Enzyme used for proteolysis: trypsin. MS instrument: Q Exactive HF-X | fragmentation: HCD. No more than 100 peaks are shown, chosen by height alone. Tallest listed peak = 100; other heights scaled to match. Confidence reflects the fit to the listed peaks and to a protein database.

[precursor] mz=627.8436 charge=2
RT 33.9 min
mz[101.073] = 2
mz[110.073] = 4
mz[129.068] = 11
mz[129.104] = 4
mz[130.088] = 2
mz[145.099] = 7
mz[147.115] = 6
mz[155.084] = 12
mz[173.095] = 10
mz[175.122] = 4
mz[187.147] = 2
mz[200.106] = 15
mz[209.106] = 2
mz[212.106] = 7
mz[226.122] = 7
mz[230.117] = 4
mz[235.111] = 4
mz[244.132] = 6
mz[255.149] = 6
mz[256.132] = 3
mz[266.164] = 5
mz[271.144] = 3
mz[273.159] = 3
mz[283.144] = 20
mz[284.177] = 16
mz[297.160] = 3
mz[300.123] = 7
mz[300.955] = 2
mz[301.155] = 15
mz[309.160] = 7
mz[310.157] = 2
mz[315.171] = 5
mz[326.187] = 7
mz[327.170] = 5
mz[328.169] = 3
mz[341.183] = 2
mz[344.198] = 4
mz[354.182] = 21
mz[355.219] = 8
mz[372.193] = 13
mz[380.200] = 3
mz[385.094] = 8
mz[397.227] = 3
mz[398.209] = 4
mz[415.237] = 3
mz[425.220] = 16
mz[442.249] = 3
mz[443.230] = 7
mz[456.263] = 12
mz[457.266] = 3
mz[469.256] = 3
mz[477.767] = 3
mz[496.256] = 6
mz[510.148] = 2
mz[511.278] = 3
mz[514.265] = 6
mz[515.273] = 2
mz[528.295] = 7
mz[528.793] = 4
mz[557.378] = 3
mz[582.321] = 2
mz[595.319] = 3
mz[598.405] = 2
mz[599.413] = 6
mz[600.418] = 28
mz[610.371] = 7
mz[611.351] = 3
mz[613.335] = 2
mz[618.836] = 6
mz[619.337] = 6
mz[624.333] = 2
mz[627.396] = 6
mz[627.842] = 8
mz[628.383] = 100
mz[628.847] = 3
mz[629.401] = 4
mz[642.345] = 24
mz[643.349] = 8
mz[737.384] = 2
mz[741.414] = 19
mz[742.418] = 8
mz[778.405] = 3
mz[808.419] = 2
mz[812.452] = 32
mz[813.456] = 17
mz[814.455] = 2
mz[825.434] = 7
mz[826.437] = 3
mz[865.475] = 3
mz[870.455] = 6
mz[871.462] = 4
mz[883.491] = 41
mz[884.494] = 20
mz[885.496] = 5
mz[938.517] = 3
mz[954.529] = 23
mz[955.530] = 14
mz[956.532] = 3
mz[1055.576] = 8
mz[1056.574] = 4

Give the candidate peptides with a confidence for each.
1) AGATAAAVWTAHK (prob. 99%)

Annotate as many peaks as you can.
101.073 a(2); 110.073 immonium H; 129.068 b(2); 129.104 y(1)-18; 130.088 y(1)-17; 145.099 internal AT-28; 147.115 y(1); 155.084 internal AT-18; 173.095 internal AT; 200.106 b(3); 209.106 internal AH; 212.106 internal GAT-18; 226.122 internal ATA-18; 230.117 internal GAT; 244.132 internal ATA; 266.164 y(2)-18; 273.159 a(4); 283.144 b(4)-18; 284.177 y(2); 301.155 b(4); 310.157 internal TAH; 315.171 internal ATAA; 344.198 a(5); 354.182 b(5)-18; 372.193 b(5); 415.237 a(6); 425.220 b(6)-18; 442.249 y(8)(2+); 443.230 b(6); 456.263 y(4); 457.266 y(4) 13C; 469.256 y(9)-17(2+); 477.767 y(9)(2+); 496.256 b(7)-18; 514.265 b(7); 515.273 b(7) 13C; 528.295 y(10)(2+); 528.793 y(10)(2+) 13C; 613.335 b(8); 618.836 prec-18(2+); 619.337 prec-18(2+) 13C; 624.333 y(5)-18; 627.842 prec(2+); 642.345 y(5); 643.349 y(5) 13C; 741.414 y(6); 742.418 y(6) 13C; 812.452 y(7); 813.456 y(7) 13C; 814.455 y(7) 13C2; 865.475 y(8)-18; 883.491 y(8); 884.494 y(8) 13C; 885.496 y(8) 13C2; 954.529 y(9); 955.530 y(9) 13C; 956.532 y(9) 13C2; 1055.576 y(10); 1056.574 y(10) 13C